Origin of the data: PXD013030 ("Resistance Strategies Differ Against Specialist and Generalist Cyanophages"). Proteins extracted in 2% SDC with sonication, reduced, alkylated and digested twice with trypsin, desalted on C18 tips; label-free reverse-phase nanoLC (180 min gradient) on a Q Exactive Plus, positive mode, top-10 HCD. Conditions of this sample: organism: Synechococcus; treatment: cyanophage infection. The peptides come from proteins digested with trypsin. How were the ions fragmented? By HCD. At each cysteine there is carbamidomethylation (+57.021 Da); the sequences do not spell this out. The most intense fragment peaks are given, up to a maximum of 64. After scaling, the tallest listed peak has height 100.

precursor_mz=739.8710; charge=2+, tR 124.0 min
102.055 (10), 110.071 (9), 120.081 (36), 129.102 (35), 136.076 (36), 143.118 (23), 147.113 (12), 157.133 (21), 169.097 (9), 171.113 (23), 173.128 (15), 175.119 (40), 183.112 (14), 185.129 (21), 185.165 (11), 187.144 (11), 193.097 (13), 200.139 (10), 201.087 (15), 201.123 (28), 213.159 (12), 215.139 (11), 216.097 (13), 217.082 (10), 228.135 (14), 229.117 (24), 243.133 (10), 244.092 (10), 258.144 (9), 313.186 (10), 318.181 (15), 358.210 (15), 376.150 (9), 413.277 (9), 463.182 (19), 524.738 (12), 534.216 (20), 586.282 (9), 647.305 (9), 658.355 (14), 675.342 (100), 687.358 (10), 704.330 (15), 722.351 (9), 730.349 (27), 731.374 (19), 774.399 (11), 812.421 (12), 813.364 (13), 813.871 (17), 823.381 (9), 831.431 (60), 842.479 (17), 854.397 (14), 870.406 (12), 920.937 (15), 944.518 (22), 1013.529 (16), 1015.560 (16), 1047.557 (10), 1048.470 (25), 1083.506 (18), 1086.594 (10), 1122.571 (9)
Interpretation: FGLIGHSTSFDAAR
Reliability: probable, 90%
PTMs: none
Chemical formula: C66H99N19O20
Bonds covered: 4 of 13
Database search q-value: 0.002
Residues whose order the peaks leave open: F1-L3, G5-H6, S7-A13
What each peak is: y1 (175.119); y8 (854.397); y10 (1048.470); y10^2 (524.738); b3 (318.181); imm. H (110.071); imm. F (120.081)